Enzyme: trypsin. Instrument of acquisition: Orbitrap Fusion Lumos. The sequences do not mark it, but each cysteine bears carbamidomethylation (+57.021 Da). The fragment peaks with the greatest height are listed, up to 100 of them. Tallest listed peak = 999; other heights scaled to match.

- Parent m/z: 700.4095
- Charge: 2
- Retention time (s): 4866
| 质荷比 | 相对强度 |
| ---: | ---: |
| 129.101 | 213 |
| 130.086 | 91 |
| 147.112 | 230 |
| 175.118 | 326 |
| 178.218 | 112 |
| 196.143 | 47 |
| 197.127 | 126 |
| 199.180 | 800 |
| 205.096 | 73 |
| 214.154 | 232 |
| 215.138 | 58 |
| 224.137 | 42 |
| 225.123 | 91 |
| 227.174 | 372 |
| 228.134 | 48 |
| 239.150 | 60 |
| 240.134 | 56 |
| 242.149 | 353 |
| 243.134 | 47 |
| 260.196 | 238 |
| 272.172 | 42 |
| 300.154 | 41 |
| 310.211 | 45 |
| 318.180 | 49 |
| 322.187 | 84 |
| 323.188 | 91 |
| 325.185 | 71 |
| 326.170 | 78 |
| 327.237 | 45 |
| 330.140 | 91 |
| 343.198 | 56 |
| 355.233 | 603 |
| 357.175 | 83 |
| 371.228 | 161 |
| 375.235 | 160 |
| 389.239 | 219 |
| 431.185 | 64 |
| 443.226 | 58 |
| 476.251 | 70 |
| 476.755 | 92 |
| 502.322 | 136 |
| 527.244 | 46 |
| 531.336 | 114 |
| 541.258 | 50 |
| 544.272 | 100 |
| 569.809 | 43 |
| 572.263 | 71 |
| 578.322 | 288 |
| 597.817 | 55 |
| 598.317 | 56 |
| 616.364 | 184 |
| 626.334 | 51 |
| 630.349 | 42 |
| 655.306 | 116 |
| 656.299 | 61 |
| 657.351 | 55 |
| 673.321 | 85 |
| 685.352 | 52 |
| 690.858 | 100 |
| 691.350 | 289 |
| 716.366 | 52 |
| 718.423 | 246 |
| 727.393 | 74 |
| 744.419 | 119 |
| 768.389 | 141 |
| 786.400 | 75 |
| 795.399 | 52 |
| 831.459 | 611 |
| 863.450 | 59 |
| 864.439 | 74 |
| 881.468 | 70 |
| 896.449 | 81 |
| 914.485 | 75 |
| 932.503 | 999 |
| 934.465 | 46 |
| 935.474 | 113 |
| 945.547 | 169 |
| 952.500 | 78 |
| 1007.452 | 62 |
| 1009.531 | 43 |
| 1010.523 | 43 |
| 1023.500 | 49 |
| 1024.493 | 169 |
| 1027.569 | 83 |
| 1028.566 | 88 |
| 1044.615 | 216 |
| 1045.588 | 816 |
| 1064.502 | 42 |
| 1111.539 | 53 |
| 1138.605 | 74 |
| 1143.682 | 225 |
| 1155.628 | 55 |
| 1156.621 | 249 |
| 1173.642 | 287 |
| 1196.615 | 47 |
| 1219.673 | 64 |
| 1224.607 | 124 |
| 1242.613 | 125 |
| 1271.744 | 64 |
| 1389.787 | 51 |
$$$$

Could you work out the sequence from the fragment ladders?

The neutral mass is 1398.804 Da for the 2+ precursor at m/z 700.4095.

y-ion series, C-terminus onward, starting at 19.018 (water plus a proton):
y1 147.112: +128.094 = K
y2 260.196: +113.084 = L/I
y3 389.239: +129.043 = E
y4 502.322: +113.083 = L/I
y5 616.364: +114.042 = N
y6 744.419: +128.055 = Q
y7 831.459: +87.040 = S
y8 932.503: +101.044 = T
y9 1045.588: +113.085 = L/I
y10 1173.642: +128.054 = Q
MH+ minus the last y ion: 226.17 = a gap consistent with L/I + L/I

b-ion series, N-terminus onward, starting at 1.007 (a proton):
b2 227.174: +226.167 = a gap consistent with L/I + L/I
b3 355.233: +128.059 = Q

Reading, N- to C-terminus: [gap 226.167]QLTSQNLELK (unresolved stretches are given as masses). L stands for leucine or isoleucine, which have the same mass.

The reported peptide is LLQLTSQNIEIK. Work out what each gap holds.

The gap of 226.167 is LL, calculated 226.168.
Total: 1398.808 Da calculated, 1398.804 Da from the precursor.

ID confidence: 0.99
Peaks accounted for: 129.10 is y1-H2O, 130.09 is y1-NH3, 147.11 is y1, 197.13 is int. LT-H2O, 199.18 is a2, 214.15 is int. LQ-CO, 215.14 is int. LT, 225.12 is int. IE-H2O, 227.17 is b2, 228.13 is int. NI, 242.15 is int. LQ, 243.13 is int. IE, 260.20 is y2, 325.19 is int. QLT-H2O, 327.24 is a3, 330.14 is int. SQN, 343.20 is int. QLT, 355.23 is b3, 357.18 is int. NIE, 371.23 is y3-H2O, 389.24 is y3, 431.19 is int. TSQN, 443.23 is int. SQNI, 502.32 is y4, 578.32 is y10-H2O^2, 616.36 is y5, 727.39 is y6-NH3, 744.42 is y6, 831.46 is y7, 881.47 is b8-NH3, 914.49 is y8-H2O, 932.50 is y8, 1027.57 is y9-H2O, 1028.57 is y9-NH3, 1045.59 is y9, 1155.63 is y10-H2O, 1156.62 is y10-NH3, 1173.64 is y10